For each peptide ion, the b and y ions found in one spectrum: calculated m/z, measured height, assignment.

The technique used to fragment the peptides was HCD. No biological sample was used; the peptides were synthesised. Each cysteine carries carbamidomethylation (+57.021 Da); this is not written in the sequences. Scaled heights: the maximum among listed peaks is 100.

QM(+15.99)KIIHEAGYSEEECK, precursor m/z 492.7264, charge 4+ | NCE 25
"147.113","10" y1
"276.101","2" b2
"283.118","4" y4^2+
"307.143","25" y2
"347.639","2" y5^2+
"391.155","9" y6^2+
"425.545","4" b11^3+
"436.186","30" y3
"512.766","34" b9^2+
"565.229","100" y4
"594.298","48" b10^2+
"637.814","32" b11^2+
"694.271","33" y5
"702.335","13" b12^2+
"781.303","8" y6

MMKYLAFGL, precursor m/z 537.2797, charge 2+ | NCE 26
"132.102","44" y1
"189.123","100" y2
"263.088","15" b2
"336.192","37" y3
"407.229","10" y4
"554.247","10" b4
"667.331","20" b5
"738.368","54" b6
"811.471","79" y7
"885.436","63" b7

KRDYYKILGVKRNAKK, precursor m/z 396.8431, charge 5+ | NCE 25
"147.113","18" y1
"200.619","19" b3^2+
"248.833","2" y6^3+
"275.208","2" y2
"281.856","3" y7^3+
"282.150","2" b4^2+
"285.489","1" b6^3+
"300.863","3" y8^3+
"308.698","2" y5^2+
"323.184","4" b7^3+
"338.557","14" y9^3+
"360.878","7" b8^3+
"363.682","5" b5^2+
"372.746","19" y6^2+
"376.252","10" y10^3+
"400.230","12" b3
"418.950","16" y11^3+
"422.280","11" y7^2+
"427.730","30" b6^2+
"450.791","100" y8^2+
"473.305","11" y12^3+
"484.272","13" b7^2+
"507.333","49" y9^2+
"527.659","16" y13^3+
"540.814","2" b8^2+
"563.875","14" y10^2+
"566.002","2" y14^3+
"569.324","5" b9^2+
"616.389","2" y5
"627.922","6" y11^2+
"709.454","2" y12^2+
"726.357","10" b5
"854.452","2" b6

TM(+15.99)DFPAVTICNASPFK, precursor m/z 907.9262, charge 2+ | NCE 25
"147.113","1" y1
"249.090","19" b2
"364.117","37" b3
"391.234","10" y3
"478.266","5" y4
"511.186","39" b4
"608.238","3" b5
"652.837","7" y12^2+
"663.346","3" y6
"679.276","5" b6
"726.371","5" y13^2+
"778.344","10" b7
"823.377","10" y7
"879.392","2" b8
"936.461","8" y8
"992.476","1" b9
"1037.508","34" y9
"1136.577","11" y10
"1207.614","7" y11
"1304.667","100" y12
"1337.586","1" b12
"1424.618","1" b13
"1451.735","6" y13
"1566.762","13" y14

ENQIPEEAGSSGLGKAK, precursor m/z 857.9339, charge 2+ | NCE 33
"218.150","2" y2
"244.093","9" b2
"372.151","61" b3
"403.266","3" y4
"485.235","10" b4
"516.350","1" y5
"573.372","4" y6
"615.820","13" y13^2+
"660.404","4" y7
"672.362","2" y14^2+
"747.436","2" y8
"804.457","8" y9
"875.495","9" y10
"1004.537","6" y11
"1133.580","3" y12
"1230.632","100" y13
"1343.717","4" y14

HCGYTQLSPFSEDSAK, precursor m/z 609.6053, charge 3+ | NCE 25
"147.113","3" y1
"298.097","3" b2
"305.182","3" y3
"310.118","3" b5^2+
"374.148","11" b6^2+
"420.209","2" y4
"430.690","16" b7^2+
"440.706","67" y8^2+
"474.206","28" b8^2+
"484.222","16" y9^2+
"518.182","10" b4
"549.251","2" y5
"619.229","8" b5
"636.284","13" y6
"747.288","57" b6
"783.352","12" y7
"860.372","19" b7
"880.405","100" y8
"947.404","16" b8
"967.437","25" y9
"1080.521","6" y10